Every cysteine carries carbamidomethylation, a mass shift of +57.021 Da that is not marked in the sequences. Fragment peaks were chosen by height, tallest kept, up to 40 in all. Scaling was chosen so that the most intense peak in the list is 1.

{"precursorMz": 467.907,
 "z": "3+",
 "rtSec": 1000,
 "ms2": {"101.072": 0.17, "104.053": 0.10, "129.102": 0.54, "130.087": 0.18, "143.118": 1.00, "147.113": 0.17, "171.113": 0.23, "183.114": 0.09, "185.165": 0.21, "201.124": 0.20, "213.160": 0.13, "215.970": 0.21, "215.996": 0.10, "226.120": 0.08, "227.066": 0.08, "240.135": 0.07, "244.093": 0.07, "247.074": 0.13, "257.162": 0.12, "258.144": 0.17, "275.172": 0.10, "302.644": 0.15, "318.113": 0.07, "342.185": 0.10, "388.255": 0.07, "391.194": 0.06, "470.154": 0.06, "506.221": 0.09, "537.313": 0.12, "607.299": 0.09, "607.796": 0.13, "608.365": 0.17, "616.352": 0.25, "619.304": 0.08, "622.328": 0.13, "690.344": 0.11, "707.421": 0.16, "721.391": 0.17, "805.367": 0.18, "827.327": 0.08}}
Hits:
  AVQDEDKPMIQK (0.90)
PTMs: none; Matched intensity: 54%; Cleavages seen: 5 of 11; Taxon: Echinococcus multilocularis; Measured neutral mass: 1400.699 Da; Residues the ladder does not order: A1-V2, Q3-K7, P8-M9
Peak assignments: y1 (147.113); y2 (275.172); y3 (388.255); y5 (616.352); b2 (171.113); y1-H2O (129.102); y1-NH3 (130.087); y2-H2O (257.162); y2-NH3 (258.144); y10-H2O²⁺ (607.299); y10-NH3²⁺ (607.796); b11-H2O²⁺ (619.304); a2 (143.118); internal-PMI (342.185); imm. Q (101.072); imm. M (104.053)

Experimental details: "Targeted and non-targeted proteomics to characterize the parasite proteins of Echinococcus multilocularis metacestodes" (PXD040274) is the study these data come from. The sample was prepared from Echinococcus multilocularis. Recorded for this sample: material: metacestode vesicle tissue; method: nanoLC C18, Q Exactive, data-dependent label-free. The digest was prepared with trypsin. Fragmentation: HCD.